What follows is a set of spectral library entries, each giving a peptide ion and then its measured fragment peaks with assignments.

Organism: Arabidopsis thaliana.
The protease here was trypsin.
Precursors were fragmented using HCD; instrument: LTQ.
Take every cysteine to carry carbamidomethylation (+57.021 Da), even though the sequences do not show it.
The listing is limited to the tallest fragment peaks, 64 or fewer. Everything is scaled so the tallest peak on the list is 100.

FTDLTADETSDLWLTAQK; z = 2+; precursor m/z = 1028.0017
[101.071 5] = imm Q
[120.081 46] = imm F
[129.102 6] = y1-H2O
[130.086 5] = y1-NH3
[136.075 9]
[147.113 13] = y1
[159.091 8] = imm W
[173.092 4] = internal TA
[176.106 11]
[197.128 5] = internal LT-H2O
[200.103 5] = internal AQ
[201.123 13] = internal DL-CO
[215.138 8] = internal LT
[217.081 7] = internal TD
[221.128 21] = a2
[229.117 9] = internal DL
[231.113 17] = b2-H2O
[245.076 4] = internal DE
[249.123 26] = b2
[257.160 7] = y2-H2O
[258.143 12] = y2-NH3
[268.166 5]
[275.170 13] = y2
[288.118 6] = internal TAD
[312.154 13] = internal TDL-H2O
[330.165 22] = internal TDL
[346.138 42] = b3-H2O
[346.208 30] = y3
[364.149 100] = b3
[383.191 6]
[389.181 4]
[401.204 6] = internal DLTA
[413.205 11]
[417.159 5] = internal TADE
[420.173 5]
[431.215 6] = internal TDLT
[447.187 7]
[447.254 56] = y4
[449.239 22] = a4
[459.223 4] = b4-H2O
[465.194 7]
[477.234 12] = b4
[484.240 6]
[518.221 7]
[533.263 4]
[550.293 5]
[560.267 6] = b5-H2O
[560.340 35] = y5
[578.280 11] = b5
[613.294 5]
[631.307 8] = b6-H2O
[649.316 5] = b6
[746.428 22]
[764.341 4] = b7
[859.505 12] = y7
[900.397 4]
[974.534 9] = y8
[1061.560 18] = y9
[1079.459 6]
[1162.607 22] = y10
[1291.648 14] = y11
[1406.678 25] = y12
[1477.713 25] = y13
[1578.763 21] = y14
Chance of being right: 99%

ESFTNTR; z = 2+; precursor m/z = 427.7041
[101.071 11]
[102.055 12] = a1
[104.053 12]
[110.071 56]
[120.081 98] = imm F
[126.055 9]
[129.102 56]
[130.086 13]
[136.076 100]
[147.045 7]
[147.113 22]
[157.097 6]
[158.093 8] = y1-NH3
[165.055 8]
[171.076 15]
[171.149 15]
[173.128 57]
[175.119 56] = y1
[181.097 10]
[182.081 8]
[189.087 12] = a2
[199.071 11] = b2-H2O
[201.123 12]
[207.112 9]
[219.116 8]
[221.129 8]
[223.155 10]
[244.167 7]
[251.151 8]
[272.173 8]
[276.166 25] = y2
[300.159 12]
[328.179 41]
[331.196 13]
[336.204 7]
[341.217 6]
[373.185 8] = y3-NH3
[390.209 31] = y3
[405.208 12]
[409.222 8]
[410.243 10]
[472.328 7]
[474.238 6]
[491.257 47] = y4
[499.763 7]
[516.297 24]
[518.293 22]
[531.303 17]
[535.295 15]
[538.267 7]
[562.275 15]
[604.309 6]
[638.324 18] = y5
[639.313 11]
[645.346 9]
[652.317 11]
[653.289 21]
[654.302 7]
[655.360 14]
[673.313 8]
[690.333 9]
[691.333 11]
[724.372 6]
[725.362 10] = y6
Chance of being right: 99%

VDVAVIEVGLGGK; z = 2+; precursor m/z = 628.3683
[101.071 21]
[110.071 18]
[120.081 57]
[127.086 25]
[129.102 31] = y1-H2O
[130.065 16]
[130.086 15] = y1-NH3
[131.081 27]
[136.075 57]
[141.065 29]
[147.112 36] = y1
[155.081 40]
[159.076 32]
[159.091 32]
[159.112 100]
[169.133 24]
[171.113 23]
[175.119 36]
[183.149 79]
[185.128 15]
[185.164 17]
[187.107 50] = a2
[201.123 15]
[204.134 19] = y2
[211.144 28]
[212.103 15]
[215.102 40] = b2
[217.081 25]
[240.170 18]
[250.118 40]
[255.108 31]
[258.144 20]
[261.156 19] = y3
[268.164 34]
[273.118 31]
[276.155 18]
[286.139 32]
[314.171 29] = b3
[323.170 23]
[385.209 32] = b4
[392.197 17]
[408.187 15]
[423.223 36]
[431.259 21] = y5
[473.281 43]
[504.241 15]
[522.292 25]
[530.333 18] = y6
[572.361 26]
[619.824 31]
[620.327 40]
[637.319 22]
[659.378 15] = y7
[687.378 32]
[708.353 92]
[739.409 28]
[758.416 28]
[768.433 16]
[772.454 39] = y8
[821.437 66]
[871.523 23] = y9
[916.479 25]
[942.552 23] = y10
[984.500 23]
Chance of being right: 99%